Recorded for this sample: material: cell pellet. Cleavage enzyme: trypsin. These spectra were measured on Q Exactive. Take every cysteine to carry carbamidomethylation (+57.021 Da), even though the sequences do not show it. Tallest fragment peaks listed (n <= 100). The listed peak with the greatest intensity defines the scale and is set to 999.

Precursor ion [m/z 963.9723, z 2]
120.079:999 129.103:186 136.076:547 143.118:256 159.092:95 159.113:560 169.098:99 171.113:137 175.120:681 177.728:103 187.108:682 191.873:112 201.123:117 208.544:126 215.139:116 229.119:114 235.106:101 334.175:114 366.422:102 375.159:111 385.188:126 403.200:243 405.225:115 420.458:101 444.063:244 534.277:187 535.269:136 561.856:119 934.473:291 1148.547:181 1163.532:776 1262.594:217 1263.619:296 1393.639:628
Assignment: SVFSIMVNDTIADEVMR
ID confidence: 0.99
Mods: none | Theoretical neutral mass: 1925.9227 Da | Precursor error: +3.8 ppm | Share of listed intensity explained: 67% | Backbone bonds with an ion: 8 of 16 | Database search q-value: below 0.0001 | Precursor neutral mass: 1925.930 Da | Order taken from the database: S1-V2, S4-M6, N8-D9, T10-D13, V15-M16
What each peak is:
120.079: imm(F)
1163.532: y10
187.108: b2
175.120: y1
1393.639: b13
159.113: a2
934.473: y8
403.200: b4-18
1262.594: y11
534.277: y4
201.123: int. SI
215.139: int. TI
405.225: y3
229.119: int. EV
334.175: b3
235.106: int. FS
169.098: b2-18